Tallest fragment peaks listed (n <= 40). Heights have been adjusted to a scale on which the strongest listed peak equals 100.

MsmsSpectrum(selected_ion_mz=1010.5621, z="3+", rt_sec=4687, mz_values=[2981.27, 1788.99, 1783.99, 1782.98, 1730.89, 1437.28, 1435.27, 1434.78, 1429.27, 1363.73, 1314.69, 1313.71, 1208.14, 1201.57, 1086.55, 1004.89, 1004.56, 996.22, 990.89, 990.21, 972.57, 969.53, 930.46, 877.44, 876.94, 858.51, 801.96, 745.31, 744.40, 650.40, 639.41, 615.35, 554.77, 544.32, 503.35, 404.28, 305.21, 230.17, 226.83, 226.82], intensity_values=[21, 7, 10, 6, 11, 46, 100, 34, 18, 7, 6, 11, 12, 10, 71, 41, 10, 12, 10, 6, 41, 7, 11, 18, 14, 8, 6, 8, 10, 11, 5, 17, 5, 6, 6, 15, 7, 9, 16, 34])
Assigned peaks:
544.32  y5
615.35  y6
744.40  y7
930.46  y9
1086.55  y11
1201.57  y12
1730.89  y17
1313.71  y22++
404.28  b1
503.35  b2
650.40  b6++
801.96  b9++
858.51  b10++
972.57  b12++
1004.56  prec-H2O+++
1004.89  prec-NH3+++
305.21  intact tag
First choice: (tmtpro)-VVINK(tmtpro)DTTTIIDGVGEEAAIQGR and a sodium ion in place of a proton (+21.982 Da), position not fixed by the fragments
Confidence: good

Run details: Protease used: trypsin. Analysis was carried out on Orbitrap Fusion Lumos.